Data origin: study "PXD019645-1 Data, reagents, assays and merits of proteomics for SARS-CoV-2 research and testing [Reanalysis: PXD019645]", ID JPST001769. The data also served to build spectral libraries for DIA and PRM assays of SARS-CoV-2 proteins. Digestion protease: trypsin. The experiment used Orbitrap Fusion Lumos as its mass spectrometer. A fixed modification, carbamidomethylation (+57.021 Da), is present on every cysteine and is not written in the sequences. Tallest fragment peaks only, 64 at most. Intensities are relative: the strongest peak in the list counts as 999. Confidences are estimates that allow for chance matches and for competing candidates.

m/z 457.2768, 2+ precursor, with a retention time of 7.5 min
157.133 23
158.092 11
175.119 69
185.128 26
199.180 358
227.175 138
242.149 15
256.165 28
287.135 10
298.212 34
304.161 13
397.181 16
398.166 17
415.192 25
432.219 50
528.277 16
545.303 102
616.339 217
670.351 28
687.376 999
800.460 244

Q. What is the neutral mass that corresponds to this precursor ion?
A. 912.539 Da, where the mass equals 2 times (m/z − 1.00728).

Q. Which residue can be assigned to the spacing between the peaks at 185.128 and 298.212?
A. A gap of 113.084 fits leucine or isoleucine (L/I), residue mass 113.084.

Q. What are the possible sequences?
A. LALALQER (99%)

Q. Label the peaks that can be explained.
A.
- 157.133: a2
- 158.092: y1-NH3
- 175.119: y1
- 185.128: b2
- 256.165: int. ALA
- 287.135: y2-NH3
- 298.212: b3
- 304.161: y2
- 415.192: y3-NH3
- 432.219: y3
- 528.277: y4-NH3
- 545.303: y4
- 616.339: y5
- 800.460: y7

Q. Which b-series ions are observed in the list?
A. b2 and b3.